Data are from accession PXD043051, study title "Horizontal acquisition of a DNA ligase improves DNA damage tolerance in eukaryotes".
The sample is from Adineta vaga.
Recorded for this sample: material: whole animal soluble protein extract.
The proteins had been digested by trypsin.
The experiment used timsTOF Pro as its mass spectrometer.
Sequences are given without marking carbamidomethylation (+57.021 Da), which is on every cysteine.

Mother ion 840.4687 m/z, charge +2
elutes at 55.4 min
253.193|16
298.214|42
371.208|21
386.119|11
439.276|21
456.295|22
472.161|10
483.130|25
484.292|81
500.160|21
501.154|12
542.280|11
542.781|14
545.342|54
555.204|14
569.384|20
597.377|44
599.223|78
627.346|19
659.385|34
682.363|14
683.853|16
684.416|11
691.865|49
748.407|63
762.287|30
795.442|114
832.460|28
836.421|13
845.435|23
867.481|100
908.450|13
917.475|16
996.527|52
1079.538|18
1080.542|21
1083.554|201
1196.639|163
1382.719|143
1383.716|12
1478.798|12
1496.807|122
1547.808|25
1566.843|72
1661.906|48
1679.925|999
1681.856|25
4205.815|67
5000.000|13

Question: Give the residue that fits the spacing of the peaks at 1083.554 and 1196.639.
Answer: The step is 113.085; leucine or isoleucine (L/I) has residue mass 113.084 and matches it.

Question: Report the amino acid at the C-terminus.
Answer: Arginine, written R.

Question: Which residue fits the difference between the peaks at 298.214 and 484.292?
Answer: Measured gap 186.078 versus residue mass 186.079: a match to tryptophan (W).

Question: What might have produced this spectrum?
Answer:
1) IALWLSEAHNGTIVR [99%]

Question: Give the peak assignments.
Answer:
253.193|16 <unassigned>
298.214|42 <b3>
371.208|21 <internal ALW>
386.119|11 <unassigned>
439.276|21 <unassigned>
456.295|22 <a4>
472.161|10 <unassigned>
483.130|25 <unassigned>
484.292|81 <b4>
500.160|21 <unassigned>
501.154|12 <unassigned>
542.280|11 <y10(2+)>
542.781|14 <y10(2+) isotope>
545.342|54 <y5>
555.204|14 <unassigned>
569.384|20 <a5>
597.377|44 <b5>
599.223|78 <unassigned>
627.346|19 <unassigned>
659.385|34 <y6>
682.363|14 <unassigned>
683.853|16 <unassigned>
684.416|11 <unassigned>
691.865|49 <y12(2+)>
748.407|63 <y13(2+)>
762.287|30 <unassigned>
795.442|114 <b7-H2O>
832.460|28 <unassigned>
836.421|13 <unassigned>
845.435|23 <unassigned>
867.481|100 <y8>
908.450|13 <unassigned>
917.475|16 <unassigned>
996.527|52 <y9>
1079.538|18 <unassigned>
1080.542|21 <unassigned>
1083.554|201 <y10>
1196.639|163 <y11>
1382.719|143 <y12>
1383.716|12 <y12 isotope>
1478.798|12 <unassigned>
1496.807|122 <unassigned>
1547.808|25 <unassigned>
1566.843|72 <y14>
1661.906|48 <unassigned>
1679.925|999 <parent>
1681.856|25 <unassigned>
4205.815|67 <unassigned>
5000.000|13 <unassigned>

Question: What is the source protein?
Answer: EIF-4F 25 kDa subunit (EDS130_LOCUS30523, A0A815DK97, Adineta ricciae), residues 194 to 208 (not unique: other genes encoding it, 3).

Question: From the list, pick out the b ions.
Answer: b3, b4 and b5.

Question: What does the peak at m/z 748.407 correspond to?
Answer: m/z 748.407 is assigned as y13(2+), that is, the last 13 residues (LWLSEAHNGTIVR), charge 2+.